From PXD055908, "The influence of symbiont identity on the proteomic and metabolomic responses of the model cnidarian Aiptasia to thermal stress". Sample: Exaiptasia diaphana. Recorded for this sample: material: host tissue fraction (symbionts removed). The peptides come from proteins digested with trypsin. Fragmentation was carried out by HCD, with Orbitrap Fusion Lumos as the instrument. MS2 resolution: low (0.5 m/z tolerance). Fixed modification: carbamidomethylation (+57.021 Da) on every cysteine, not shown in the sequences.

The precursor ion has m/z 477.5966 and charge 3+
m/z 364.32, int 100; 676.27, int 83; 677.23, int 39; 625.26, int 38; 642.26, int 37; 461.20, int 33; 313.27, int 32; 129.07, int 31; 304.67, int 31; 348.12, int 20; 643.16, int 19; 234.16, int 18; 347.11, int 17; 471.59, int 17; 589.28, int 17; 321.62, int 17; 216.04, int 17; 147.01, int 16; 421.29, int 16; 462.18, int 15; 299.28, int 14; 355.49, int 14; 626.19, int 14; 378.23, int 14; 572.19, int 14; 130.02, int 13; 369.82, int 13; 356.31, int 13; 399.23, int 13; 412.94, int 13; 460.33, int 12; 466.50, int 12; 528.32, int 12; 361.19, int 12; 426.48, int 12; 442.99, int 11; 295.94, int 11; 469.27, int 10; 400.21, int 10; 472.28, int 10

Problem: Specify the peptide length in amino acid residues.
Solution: A total of 12 residues.

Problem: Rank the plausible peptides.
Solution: KRDQNISQLNSK
Certainty: confident

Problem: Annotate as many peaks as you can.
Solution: {"129.07": "y1-H2O", "147.01": "y1", "216.04": "y2-H2O", "234.16": "y2", "321.62": "b5^2", "348.12": "y3", "378.23": "b6^2", "461.20": "y4", "471.59": "prec-H2O^3", "528.32": "b4", "589.28": "y5", "625.26": "b5-NH3", "626.19": "b5-NH3+i", "642.26": "b5", "643.16": "b5+i", "676.27": "y6", "677.23": "y6+i"}

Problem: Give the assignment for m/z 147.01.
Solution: At m/z 147.01 the ion is y1, which denotes the last residue (K), charge 1+.

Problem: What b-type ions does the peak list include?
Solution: b4, b5 and b6.